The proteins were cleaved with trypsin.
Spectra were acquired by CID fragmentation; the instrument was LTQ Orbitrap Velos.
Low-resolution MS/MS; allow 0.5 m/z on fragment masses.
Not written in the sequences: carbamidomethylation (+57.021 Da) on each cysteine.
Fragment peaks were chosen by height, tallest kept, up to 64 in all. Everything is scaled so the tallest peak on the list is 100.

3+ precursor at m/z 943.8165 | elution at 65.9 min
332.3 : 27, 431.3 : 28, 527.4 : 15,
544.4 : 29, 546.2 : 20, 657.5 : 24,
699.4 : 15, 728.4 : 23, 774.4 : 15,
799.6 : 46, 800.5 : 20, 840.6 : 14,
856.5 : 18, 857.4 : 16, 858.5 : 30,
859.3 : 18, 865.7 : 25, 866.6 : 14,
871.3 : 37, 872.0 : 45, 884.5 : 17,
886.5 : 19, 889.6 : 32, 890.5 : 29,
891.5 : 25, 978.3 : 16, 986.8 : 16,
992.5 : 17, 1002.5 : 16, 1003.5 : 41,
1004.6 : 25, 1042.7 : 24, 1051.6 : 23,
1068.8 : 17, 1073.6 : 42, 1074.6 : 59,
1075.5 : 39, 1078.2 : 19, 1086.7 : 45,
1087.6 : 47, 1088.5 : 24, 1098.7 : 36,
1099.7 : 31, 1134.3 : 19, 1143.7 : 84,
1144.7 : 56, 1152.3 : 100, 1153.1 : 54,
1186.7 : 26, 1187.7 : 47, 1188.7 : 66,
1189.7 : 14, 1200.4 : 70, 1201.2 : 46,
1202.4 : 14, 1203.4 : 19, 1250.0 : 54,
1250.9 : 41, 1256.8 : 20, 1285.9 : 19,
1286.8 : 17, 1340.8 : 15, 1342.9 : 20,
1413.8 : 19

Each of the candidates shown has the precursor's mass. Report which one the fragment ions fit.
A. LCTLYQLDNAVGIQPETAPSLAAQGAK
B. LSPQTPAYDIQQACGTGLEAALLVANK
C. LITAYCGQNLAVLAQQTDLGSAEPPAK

The answer is LSPQTPAYDIQQACGTGLEAALLVANK, option B. Ion matches (b and y): 1 for A, 17 for B and 2 for C.

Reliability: secure
Fragment annotation: {"332.3": "y3", "431.3": "y4", "544.4": "y5", "657.5": "y6", "728.4": "y7", "799.6": "y8", "1098.7": "y11", "1256.8": "y13", "986.8": "y19 2+", "1152.3": "y22 2+", "527.4": "b5", "858.5": "b8", "1413.8": "b13", "1051.6": "b20 2+", "1143.7": "b22 2+", "1200.4": "b23 2+", "1250.0": "b24 2+", "840.6": "b8-H2O", "1042.7": "b20-H2O 2+", "1078.2": "b21-H2O 2+", "1186.7": "a11", "1086.7": "b10 or b21 2+", "800.5": "y8 iso1", "859.3": "b8 iso1", "1099.7": "y11 iso1"}